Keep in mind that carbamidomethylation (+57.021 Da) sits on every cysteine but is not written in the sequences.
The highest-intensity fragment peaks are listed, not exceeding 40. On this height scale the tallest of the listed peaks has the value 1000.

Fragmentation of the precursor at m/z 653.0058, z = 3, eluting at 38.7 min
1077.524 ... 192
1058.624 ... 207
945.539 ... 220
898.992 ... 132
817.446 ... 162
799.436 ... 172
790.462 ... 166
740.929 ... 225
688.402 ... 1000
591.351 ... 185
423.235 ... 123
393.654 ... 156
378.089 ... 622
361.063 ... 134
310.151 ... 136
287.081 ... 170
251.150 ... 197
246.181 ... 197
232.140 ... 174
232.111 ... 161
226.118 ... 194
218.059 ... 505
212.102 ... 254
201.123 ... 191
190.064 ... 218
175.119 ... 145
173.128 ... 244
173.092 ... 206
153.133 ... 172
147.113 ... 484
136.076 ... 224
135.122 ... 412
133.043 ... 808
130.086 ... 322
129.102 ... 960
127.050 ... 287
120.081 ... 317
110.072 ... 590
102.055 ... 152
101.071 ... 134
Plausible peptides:
#1 CGCVATHLLKEPPTFVK (confident, 99%)
Formula: C87H141N23O24S2; Monoisotopic mass: 1955.9961 Da; Precursor error: -0.3 ppm; Matched intensity: 73%; Backbone bonds with an ion: 12 of 16; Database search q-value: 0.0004; Residues the ladder does not order: A5-H7, P13-F15
Assignments: 102.06 imm. E | 110.07 imm. H | 120.08 imm. F | 129.10 y1-H2O | 130.09 y1-NH3 | 133.04 a1 | 147.11 y1 | 173.09 internal-AT | 190.06 a2 | 218.06 b2 | 246.18 y2 | 251.15 internal-HL | 310.15 internal-ATH | 378.09 b3 | 393.65 b7^2 | 423.24 internal-ATHL | 591.35 y5 | 688.40 y6 | 740.93 y13^2 | 790.46 y14^2 | 799.44 y7-H2O | 817.45 y7 | 898.99 y16^2 | 945.54 y8 | 1058.62 y9

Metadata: In terms of species, the sample is from Mus musculus. Male mice were fed a heavy-lysine SILAC diet for 3-week pulses at different ages (weaning to 7 weeks, with or without a 3-week light chase; 12–15 weeks; 42–45 weeks). The study measured new protein incorporation into cartilage, bone, skin and plasma to follow proteome turnover during skeletal growth and ageing. Sample details: treatment: pulsed SILAC heavy lysine diet. Proteolytic enzyme: trypsin. Fragmented by HCD.